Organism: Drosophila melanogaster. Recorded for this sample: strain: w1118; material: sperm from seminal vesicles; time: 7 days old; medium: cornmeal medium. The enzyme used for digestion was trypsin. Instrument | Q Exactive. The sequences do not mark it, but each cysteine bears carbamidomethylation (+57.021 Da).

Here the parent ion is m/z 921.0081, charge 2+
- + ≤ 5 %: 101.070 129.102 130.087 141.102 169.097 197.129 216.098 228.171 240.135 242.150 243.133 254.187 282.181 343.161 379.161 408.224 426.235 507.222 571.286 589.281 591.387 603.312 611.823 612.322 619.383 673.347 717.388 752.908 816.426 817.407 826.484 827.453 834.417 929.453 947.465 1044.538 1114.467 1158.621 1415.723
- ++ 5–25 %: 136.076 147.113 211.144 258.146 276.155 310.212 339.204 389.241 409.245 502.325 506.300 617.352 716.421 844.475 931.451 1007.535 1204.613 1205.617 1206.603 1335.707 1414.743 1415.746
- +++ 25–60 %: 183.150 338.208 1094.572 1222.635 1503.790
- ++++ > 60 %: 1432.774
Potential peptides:
1. [Gln->pyro-Glu]-QLIAPIQSYQVDLIEK, 99%
Modified residues: cyclisation to pyroglutamate on the N-terminus; Chemical formula: C85H137N19O26; Monoisotopic mass: 1839.9982 Da; Share of listed intensity explained: 86%; Cleavages seen: 13 of 15; Source protein: Male fertility factor kl5 (kl-5, Q5LJN5); Location: 1283-1298; Protein's organism: Drosophila melanogaster; Residues whose order the peaks leave open: Q1-I3
Peaks accounted for: 1432.774 is y12; 1094.572 is y9; 338.208 is b3; 183.150 is internal PI-CO; 1222.635 is y10; 409.245 is b4; 339.204 is internal PIQ; 1007.535 is y8; 211.144 is internal PI; 310.212 is a3; 844.475 is y7; 617.352 is y5; 1205.617 is y10-NH3; 276.155 is y2; 1204.613 is y10-H2O; 502.325 is y4; 1415.746 is y12-NH3; 1335.707 is y11; 716.421 is y6; 258.146 is y2-H2O; 147.113 is y1; 389.241 is y3; 136.076 is immonium Y; 506.300 is b5; 101.070 is immonium Q; 426.235 is internal PIQS; 129.102 is y1-H2O; 827.453 is y7-NH3; 216.098 is internal QS; 242.150 is internal IQ; 141.102 is internal AP-CO; 169.097 is internal AP; 619.383 is b6; 507.222 is internal QSYQ; 379.161 is internal QSY; 130.087 is y1-NH3; 591.387 is a6; 603.312 is y10-NH3²⁺; 282.181 is internal IAP; 611.823 is y10²⁺; 197.129 is a2; 243.133 is internal IE; 343.161 is internal QVD